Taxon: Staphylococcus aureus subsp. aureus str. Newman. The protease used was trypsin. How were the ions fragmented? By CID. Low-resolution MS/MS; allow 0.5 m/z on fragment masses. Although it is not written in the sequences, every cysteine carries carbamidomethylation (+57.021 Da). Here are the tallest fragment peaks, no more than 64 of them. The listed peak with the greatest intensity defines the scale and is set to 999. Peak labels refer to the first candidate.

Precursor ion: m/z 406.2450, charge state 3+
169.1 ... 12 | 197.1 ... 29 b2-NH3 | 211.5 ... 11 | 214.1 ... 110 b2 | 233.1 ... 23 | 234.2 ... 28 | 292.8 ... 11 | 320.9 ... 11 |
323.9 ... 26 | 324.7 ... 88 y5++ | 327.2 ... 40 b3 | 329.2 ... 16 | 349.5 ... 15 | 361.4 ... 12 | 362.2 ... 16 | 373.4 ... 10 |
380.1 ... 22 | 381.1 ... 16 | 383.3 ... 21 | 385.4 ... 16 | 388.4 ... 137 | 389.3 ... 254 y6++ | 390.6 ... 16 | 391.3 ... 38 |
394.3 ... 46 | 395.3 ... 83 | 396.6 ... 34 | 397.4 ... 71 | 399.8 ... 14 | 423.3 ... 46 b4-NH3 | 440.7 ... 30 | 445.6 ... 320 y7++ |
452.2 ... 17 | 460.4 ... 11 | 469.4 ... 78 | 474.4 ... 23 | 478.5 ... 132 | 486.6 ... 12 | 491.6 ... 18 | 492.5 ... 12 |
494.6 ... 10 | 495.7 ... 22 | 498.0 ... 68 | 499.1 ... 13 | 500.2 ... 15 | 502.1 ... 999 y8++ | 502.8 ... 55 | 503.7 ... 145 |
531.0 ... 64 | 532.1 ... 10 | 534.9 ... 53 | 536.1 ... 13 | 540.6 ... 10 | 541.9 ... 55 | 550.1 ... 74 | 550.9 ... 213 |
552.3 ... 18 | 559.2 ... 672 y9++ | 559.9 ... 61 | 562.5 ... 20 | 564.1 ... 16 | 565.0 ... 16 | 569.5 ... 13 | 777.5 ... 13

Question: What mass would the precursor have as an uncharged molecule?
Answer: Using (m/z − 1.00728) × 3, the mass is 1215.713 Da.

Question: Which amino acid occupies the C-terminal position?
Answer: Residue: lysine (K).

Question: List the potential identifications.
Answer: VNLIEMR(+10.01)PVK(+8.01)
Assignment confidence: confident, 99%

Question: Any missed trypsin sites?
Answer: None were missed.